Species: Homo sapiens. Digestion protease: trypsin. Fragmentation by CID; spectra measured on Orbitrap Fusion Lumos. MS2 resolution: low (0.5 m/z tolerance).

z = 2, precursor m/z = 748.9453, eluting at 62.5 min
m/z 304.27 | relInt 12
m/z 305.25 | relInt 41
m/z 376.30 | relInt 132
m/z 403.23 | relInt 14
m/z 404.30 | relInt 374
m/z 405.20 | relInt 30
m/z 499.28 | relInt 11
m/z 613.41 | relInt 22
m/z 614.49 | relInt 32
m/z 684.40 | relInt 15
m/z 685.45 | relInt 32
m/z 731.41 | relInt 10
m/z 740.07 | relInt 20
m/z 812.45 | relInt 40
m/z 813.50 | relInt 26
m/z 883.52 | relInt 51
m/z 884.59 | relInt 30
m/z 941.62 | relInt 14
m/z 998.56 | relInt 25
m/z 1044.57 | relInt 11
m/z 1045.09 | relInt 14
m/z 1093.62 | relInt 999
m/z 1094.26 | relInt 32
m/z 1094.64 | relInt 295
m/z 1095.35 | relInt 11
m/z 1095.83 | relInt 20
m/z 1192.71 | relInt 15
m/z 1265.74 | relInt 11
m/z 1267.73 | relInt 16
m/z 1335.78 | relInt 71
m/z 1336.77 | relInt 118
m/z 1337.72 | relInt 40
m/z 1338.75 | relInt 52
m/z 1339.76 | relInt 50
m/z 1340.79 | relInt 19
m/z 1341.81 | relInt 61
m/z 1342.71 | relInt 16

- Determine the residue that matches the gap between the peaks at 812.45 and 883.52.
  Difference 71.07, in line with alanine (A) (residue mass 71.04).

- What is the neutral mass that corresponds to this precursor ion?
  Subtract 1.00728 from the m/z and multiply the result by 2: 1495.876 Da.

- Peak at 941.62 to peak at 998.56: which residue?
  The spacing comes out at 56.94. That corresponds to glycine (G), residue mass 57.02.

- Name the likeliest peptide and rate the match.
  (tmtpro)-VPLAGAAGGPGIGR
Conf.: 0.99

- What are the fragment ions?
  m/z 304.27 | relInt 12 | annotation n/a
m/z 305.25 | relInt 41 | annotation n/a
m/z 376.30 | relInt 132 | annotation a1
m/z 403.23 | relInt 14 | annotation n/a
m/z 404.30 | relInt 374 | annotation b1
m/z 405.20 | relInt 30 | annotation b1+i
m/z 499.28 | relInt 11 | annotation y5
m/z 613.41 | relInt 22 | annotation y7
m/z 614.49 | relInt 32 | annotation b3
m/z 684.40 | relInt 15 | annotation n/a
m/z 685.45 | relInt 32 | annotation b4
m/z 731.41 | relInt 10 | annotation n/a
m/z 740.07 | relInt 20 | annotation n/a
m/z 812.45 | relInt 40 | annotation y10
m/z 813.50 | relInt 26 | annotation b6
m/z 883.52 | relInt 51 | annotation y11
m/z 884.59 | relInt 30 | annotation b7
m/z 941.62 | relInt 14 | annotation b8
m/z 998.56 | relInt 25 | annotation b9
m/z 1044.57 | relInt 11 | annotation n/a
m/z 1045.09 | relInt 14 | annotation n/a
m/z 1093.62 | relInt 999 | annotation y13
m/z 1094.26 | relInt 32 | annotation n/a
m/z 1094.64 | relInt 295 | annotation n/a
m/z 1095.35 | relInt 11 | annotation n/a
m/z 1095.83 | relInt 20 | annotation n/a
m/z 1192.71 | relInt 15 | annotation n/a
m/z 1265.74 | relInt 11 | annotation b12
m/z 1267.73 | relInt 16 | annotation n/a
m/z 1335.78 | relInt 71 | annotation n/a
m/z 1336.77 | relInt 118 | annotation n/a
m/z 1337.72 | relInt 40 | annotation n/a
m/z 1338.75 | relInt 52 | annotation n/a
m/z 1339.76 | relInt 50 | annotation n/a
m/z 1340.79 | relInt 19 | annotation n/a
m/z 1341.81 | relInt 61 | annotation n/a
m/z 1342.71 | relInt 16 | annotation n/a